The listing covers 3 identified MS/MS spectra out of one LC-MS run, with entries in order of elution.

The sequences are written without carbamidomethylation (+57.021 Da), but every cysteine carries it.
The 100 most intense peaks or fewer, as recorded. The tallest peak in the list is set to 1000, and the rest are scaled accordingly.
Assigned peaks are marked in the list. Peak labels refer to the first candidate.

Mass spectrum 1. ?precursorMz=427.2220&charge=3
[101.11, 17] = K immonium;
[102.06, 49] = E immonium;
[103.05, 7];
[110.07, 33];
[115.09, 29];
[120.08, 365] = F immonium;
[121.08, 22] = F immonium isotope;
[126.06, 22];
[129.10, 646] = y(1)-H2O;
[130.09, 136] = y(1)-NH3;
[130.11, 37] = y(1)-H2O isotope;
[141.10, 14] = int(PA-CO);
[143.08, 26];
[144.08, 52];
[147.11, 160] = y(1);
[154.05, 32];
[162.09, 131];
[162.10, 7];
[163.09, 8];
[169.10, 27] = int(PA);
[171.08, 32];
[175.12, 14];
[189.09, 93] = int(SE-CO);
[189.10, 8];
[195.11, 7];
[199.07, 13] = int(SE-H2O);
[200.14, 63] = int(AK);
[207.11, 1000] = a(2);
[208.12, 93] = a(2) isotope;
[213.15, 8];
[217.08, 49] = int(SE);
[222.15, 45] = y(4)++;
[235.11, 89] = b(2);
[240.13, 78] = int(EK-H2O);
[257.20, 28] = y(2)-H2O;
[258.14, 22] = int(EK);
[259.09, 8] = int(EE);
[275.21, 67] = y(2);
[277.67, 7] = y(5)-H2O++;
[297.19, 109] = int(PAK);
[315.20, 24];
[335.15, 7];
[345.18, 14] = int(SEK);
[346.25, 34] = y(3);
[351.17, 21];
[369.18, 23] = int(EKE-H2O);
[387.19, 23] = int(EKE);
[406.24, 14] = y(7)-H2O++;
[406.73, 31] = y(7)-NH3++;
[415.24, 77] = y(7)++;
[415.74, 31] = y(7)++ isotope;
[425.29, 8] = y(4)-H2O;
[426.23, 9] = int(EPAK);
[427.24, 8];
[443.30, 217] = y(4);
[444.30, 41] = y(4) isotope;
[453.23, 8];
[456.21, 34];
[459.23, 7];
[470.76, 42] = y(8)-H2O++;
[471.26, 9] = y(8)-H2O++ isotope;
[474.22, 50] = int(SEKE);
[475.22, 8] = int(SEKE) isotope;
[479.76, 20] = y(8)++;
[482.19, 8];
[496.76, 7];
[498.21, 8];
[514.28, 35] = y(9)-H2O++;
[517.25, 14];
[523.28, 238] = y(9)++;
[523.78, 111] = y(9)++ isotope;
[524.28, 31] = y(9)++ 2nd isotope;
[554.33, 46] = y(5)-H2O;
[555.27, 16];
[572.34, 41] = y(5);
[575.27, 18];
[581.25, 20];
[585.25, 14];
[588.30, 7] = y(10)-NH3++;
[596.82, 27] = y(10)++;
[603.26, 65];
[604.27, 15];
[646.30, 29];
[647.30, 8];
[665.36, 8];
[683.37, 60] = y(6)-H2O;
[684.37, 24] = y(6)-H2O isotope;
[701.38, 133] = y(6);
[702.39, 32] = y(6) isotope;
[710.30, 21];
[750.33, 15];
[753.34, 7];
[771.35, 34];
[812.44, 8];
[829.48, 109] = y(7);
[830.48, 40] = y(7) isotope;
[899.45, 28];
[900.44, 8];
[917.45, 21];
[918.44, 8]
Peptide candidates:
#1 SFSEKEEPAKK, 99%
Calculated mass: 1278.6456 Da
Precursor mass error: -1.1 ppm
Bonds covered: 10 of 10
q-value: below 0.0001

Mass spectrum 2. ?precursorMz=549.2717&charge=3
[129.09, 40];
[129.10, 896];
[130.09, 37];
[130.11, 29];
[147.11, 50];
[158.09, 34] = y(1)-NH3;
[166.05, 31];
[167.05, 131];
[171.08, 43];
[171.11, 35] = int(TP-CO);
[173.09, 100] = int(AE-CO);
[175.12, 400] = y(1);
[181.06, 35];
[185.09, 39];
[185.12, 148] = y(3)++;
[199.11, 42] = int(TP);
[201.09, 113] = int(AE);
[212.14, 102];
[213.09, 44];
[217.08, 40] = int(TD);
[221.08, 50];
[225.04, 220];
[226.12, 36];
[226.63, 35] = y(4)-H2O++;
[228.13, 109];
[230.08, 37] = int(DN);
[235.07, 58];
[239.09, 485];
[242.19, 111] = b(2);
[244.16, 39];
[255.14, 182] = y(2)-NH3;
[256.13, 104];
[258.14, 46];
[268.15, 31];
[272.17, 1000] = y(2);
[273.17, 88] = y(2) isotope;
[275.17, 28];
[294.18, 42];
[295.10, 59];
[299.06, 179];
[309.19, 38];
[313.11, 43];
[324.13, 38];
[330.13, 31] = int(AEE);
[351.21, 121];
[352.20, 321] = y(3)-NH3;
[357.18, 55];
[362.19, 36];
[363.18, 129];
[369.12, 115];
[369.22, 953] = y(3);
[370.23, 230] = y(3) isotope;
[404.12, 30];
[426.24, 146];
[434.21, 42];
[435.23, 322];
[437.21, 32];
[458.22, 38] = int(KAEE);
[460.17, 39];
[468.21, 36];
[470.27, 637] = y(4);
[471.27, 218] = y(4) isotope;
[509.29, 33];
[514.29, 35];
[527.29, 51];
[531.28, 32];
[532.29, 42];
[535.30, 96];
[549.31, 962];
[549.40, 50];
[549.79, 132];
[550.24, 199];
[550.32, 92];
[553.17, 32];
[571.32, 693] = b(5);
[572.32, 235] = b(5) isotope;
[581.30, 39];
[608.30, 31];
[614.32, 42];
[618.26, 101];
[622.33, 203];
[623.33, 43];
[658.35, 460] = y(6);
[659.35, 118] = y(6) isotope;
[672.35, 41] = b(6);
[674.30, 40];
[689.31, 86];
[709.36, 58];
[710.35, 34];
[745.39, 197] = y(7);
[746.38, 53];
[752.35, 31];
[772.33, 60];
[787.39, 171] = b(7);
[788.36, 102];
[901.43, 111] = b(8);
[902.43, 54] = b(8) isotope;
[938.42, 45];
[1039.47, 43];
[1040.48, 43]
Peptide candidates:
#1 IKAEETDNSSTTPPR, 98%
Calculated mass: 1644.7955 Da
Precursor mass error: -1.3 ppm
Bonds covered: 10 of 14
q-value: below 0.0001

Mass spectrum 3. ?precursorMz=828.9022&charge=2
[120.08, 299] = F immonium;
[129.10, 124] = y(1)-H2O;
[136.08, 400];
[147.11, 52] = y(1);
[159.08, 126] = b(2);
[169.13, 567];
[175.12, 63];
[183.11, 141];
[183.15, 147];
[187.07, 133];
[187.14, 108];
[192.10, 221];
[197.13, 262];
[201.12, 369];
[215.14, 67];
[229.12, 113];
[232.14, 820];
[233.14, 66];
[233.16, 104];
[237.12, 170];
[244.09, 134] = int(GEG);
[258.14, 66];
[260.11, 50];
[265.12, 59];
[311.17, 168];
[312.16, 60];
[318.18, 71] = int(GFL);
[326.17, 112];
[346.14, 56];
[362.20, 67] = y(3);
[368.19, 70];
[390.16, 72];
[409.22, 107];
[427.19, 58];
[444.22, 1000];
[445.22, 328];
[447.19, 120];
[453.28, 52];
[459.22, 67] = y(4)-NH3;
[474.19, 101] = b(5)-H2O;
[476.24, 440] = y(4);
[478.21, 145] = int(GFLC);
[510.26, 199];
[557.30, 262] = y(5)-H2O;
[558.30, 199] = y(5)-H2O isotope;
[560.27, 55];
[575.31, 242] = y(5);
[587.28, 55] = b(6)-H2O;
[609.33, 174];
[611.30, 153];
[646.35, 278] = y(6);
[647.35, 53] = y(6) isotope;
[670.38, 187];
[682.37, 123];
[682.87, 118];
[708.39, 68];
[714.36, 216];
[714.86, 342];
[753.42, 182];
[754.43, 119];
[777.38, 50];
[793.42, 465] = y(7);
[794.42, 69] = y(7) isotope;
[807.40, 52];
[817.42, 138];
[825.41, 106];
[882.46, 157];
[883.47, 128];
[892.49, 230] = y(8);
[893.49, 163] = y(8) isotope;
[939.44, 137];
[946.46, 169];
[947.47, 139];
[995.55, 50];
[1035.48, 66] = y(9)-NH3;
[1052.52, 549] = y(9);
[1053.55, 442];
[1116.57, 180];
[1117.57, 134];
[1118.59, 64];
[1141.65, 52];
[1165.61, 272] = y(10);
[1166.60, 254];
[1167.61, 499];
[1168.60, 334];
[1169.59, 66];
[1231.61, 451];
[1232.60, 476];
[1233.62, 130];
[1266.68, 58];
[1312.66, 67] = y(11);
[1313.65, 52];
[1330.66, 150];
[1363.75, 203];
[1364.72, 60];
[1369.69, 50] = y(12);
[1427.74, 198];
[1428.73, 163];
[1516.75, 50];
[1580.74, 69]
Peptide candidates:
#1 TGEGFLCVFAVNNTK, 99%
Calculated mass: 1655.7977 Da
Precursor mass error: -4.8 ppm
Bonds covered: 12 of 14
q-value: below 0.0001
Further peaks fit a co-eluting peptide: EVPVNGLEM[Oxidation]LLPDGR, 2+, precursor 827.92. Ions: y(1) 175.12, b(2) 229.12, y(2) 232.14, b(3) 326.17, y(4) 444.22, y(6) 670.38, y(7) 817.42, y(10) 1116.57

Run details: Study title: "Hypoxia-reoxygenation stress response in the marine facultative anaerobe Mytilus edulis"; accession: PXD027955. The sample under study is from Mytilus edulis. Sample details: material: digestive gland mitochondria; extract: phosphoprotein enrichment; treatment: hypoxia-reoxygenation (10 min anoxia, 15 min reoxygenation). The digestion used trypsin. Source instrument: Q Exactive.